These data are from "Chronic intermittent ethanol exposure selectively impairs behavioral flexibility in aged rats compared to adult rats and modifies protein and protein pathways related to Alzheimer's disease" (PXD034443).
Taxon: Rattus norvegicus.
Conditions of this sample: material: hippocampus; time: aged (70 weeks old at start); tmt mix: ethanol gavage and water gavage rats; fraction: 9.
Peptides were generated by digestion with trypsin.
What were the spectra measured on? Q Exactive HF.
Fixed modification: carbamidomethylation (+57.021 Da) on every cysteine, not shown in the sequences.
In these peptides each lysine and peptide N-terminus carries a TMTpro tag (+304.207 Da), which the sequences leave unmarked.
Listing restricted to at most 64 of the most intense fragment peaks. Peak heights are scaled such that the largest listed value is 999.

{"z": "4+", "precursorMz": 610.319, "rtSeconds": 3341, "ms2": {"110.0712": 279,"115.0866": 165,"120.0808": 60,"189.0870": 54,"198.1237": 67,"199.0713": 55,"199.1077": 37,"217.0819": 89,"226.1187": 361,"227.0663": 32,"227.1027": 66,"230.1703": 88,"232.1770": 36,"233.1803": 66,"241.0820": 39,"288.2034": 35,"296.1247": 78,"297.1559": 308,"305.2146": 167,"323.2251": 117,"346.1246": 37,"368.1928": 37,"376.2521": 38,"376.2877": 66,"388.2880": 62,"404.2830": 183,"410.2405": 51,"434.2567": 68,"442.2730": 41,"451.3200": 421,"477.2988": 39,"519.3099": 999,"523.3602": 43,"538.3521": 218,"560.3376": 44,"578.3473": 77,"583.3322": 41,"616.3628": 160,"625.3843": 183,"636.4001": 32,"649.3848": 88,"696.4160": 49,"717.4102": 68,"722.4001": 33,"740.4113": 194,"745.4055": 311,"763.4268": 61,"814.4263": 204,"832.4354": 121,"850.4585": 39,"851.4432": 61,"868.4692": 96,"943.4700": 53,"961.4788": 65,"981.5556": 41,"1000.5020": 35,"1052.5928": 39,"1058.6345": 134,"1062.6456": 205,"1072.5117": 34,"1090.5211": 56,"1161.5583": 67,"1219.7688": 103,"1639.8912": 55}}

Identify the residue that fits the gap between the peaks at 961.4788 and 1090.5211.
Taking the difference yields 129.0423, in agreement with glutamate (E), residue mass 129.0426.

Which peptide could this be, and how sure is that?
VDPESEEAPQALQDSSK (0.99)

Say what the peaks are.
189.0870: int. ES-CO, 198.1237: int. PQ-CO, 199.0713: int. ES-H2O, 199.1077: int. PE-CO, 217.0819: int. ES, 226.1187: int. PQ, 227.1027: int. PE, 297.1559: int. APQ, 305.2146: tag ion, 346.1246: int. ESE, 368.1928: int. APQA, 376.2877: a1, 404.2830: b1, 410.2405: int. PQAL, 451.3200: y1, 519.3099: b2, 538.3521: y2, 616.3628: b3, 625.3843: y3, 717.4102: a4, 722.4001: y4-H2O, 740.4113: y4, 745.4055: b4, 814.4263: b5-H2O, 832.4354: b5, 850.4585: y5-H2O, 851.4432: y5-NH3, 868.4692: y5, 943.4700: b6-H2O, 961.4788: b6, 981.5556: y6, 1052.5928: y7, 1072.5117: b7-H2O, 1090.5211: b7, 1161.5583: b8

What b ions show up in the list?
b1, b2, b3, b4, b5, b6, b7 and b8.

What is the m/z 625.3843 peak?
m/z 625.3843 is identified as y3, representing the last 3 residues (SSK), charge 1+.

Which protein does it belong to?
Pre-B-cell leukemia transcription factor-interacting protein 1 (Pbxip1, A2VD12), residues 30 to 46.

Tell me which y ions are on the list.
y1, y2, y3, y4, y5, y6 and y7.